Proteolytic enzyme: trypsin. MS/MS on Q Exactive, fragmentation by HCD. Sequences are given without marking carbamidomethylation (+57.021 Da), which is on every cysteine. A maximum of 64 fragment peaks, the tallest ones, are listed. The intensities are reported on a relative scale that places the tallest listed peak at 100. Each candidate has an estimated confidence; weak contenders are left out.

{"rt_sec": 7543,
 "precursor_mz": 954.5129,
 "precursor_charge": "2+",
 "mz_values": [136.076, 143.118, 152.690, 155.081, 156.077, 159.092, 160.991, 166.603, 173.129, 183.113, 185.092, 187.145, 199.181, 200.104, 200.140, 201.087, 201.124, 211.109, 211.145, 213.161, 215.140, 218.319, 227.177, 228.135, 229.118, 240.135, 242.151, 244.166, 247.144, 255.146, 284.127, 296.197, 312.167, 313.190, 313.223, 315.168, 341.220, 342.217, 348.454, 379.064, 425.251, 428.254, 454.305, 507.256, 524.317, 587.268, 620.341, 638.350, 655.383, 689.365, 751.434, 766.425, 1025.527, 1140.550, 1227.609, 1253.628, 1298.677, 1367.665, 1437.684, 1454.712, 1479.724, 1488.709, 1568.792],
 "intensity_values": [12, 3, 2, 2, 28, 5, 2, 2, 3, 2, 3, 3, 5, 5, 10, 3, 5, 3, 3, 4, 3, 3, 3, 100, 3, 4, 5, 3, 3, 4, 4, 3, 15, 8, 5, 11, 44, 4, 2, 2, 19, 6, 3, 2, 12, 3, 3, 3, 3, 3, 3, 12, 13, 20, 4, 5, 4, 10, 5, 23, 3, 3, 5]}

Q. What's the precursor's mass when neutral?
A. Take the m/z, subtract 1.00728, multiply what remains by 2, and you get 1907.011 Da.

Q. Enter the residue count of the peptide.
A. Residue count: 17.

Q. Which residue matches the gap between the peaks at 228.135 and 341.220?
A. A difference of 113.085 is observed; it matches leucine or isoleucine (L/I), residue mass 113.084.

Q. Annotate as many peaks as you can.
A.
156.077	y1 +H
255.146	y2 +V
312.167	y3 +G
425.251	y4 +I
524.317	y5 +V
766.425	y7 +NQ
1025.527	y9 +CV
1140.550	y10 +D
1253.628	y11 +L
1367.665	y12 +N
1454.712	y13 +S
228.135	b2 +LN
341.220	b3 +I
454.305	b4 +I
655.383	b6 +SN
1437.684	y13-NH3
211.109	b2-NH3
638.350	b6-NH3
751.434	b7-NH3
200.140	a2
313.223	a3
173.129	int. IS-CO
183.113	int. IS-H2O
199.181	int. II-CO
201.124	int. IS
213.161	int. VI
227.177	int. II
229.118	int. LD
315.168	int. ISN
428.254	int. NIIS

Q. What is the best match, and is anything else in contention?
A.
  LNIISNLDCVNQVIGVH (confidence 99%)